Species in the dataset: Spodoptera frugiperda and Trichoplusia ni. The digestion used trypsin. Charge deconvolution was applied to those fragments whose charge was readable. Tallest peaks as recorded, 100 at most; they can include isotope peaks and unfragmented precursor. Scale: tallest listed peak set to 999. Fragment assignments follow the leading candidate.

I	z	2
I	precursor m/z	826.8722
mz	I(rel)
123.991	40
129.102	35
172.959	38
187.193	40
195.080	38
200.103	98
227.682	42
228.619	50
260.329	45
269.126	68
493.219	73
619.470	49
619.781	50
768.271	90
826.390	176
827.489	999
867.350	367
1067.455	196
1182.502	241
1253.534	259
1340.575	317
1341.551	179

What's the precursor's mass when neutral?
1651.730 Da. Working: subtract the proton mass 1.00728 from the m/z, then multiply by 2.

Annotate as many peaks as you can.
b3 (200.10), y4 (493.22), y6 (768.27), y7 (867.35), y9 (1067.46), y10 (1182.50), y11 (1253.53), y12 (1340.58)

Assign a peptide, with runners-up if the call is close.
1. AGALSADSIVC(cam)DTC(cam)GR, probability 0.99

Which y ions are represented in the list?
y4, y6, y7, y9, y10, y11 and y12.

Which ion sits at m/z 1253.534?
m/z 1253.534 is labelled y11, which refers to the last 11 residues (ADSIVCDTCGR), charge 1+.